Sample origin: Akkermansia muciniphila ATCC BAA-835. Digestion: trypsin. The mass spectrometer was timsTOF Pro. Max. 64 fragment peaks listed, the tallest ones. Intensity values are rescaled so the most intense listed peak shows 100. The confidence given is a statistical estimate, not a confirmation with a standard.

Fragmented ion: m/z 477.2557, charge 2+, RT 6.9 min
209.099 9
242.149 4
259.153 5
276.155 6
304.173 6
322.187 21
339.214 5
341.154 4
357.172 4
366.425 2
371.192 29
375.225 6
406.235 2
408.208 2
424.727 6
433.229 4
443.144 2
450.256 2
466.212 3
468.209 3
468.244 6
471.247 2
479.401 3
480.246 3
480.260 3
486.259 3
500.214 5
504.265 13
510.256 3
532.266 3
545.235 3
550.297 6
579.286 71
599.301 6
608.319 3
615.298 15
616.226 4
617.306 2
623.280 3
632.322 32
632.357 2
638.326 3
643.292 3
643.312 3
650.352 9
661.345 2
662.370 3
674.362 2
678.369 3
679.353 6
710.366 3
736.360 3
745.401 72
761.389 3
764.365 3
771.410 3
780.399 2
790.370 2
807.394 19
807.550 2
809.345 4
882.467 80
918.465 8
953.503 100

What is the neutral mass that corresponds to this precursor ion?
Taking the proton mass 1.00728 off the m/z and then multiplying by 2 gives 952.497 Da.

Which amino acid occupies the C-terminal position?
K = lysine.

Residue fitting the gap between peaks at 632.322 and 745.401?
For a gap of 113.079, the match is leucine or isoleucine (L/I), with residue mass 113.084.

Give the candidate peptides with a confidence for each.
AHLQEVEK
ID confidence: confident, 99%

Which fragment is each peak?
276.155 -> y2 +EK | 375.225 -> y3 +V | 504.265 -> y4 +E | 632.322 -> y5 +Q | 745.401 -> y6 +L | 882.467 -> y7 +H | 322.187 -> b3 +AHL | 579.286 -> b5 +QE | 807.394 -> b7 +VE | 486.259 -> y4-H2O | 615.298 -> y5-NH3 | 433.229 -> y7-NH3^2+ | 304.173 -> b3-H2O | 790.370 -> b7-NH3 | 468.244 -> parent-H2O^2+ | 953.503 -> parent | 242.149 -> internal-LQ | 371.192 -> internal-LQE